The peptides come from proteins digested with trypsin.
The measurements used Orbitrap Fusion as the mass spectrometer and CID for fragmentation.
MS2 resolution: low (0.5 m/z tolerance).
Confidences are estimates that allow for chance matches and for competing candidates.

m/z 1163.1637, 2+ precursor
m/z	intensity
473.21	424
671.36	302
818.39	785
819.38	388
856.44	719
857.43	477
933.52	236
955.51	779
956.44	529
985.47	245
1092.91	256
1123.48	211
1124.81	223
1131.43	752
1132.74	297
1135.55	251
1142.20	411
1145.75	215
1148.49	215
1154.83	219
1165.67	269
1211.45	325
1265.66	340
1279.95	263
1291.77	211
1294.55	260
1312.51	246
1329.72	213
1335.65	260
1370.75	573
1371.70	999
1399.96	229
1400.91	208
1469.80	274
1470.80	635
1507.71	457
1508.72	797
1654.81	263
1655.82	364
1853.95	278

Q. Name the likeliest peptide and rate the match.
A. [TMT6plex]-ANVNLDVPLQVDFPTPK[TMT6plex] - very high, 99%

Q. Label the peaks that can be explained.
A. 818.39 is y5, 955.51 is b7, 856.44 is b6, 1370.75 is y10, 956.44 is b7+i, 857.43 is b6+i, 1507.71 is b12, 473.21 is y2, 819.38 is y5+i, 671.36 is y4, 1469.80 is y11, 1165.67 is b9, 1654.81 is b13, 933.52 is y6

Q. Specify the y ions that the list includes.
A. y2, y4, y5, y6, y10 and y11.

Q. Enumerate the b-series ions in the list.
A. b6, b7, b9, b12 and b13.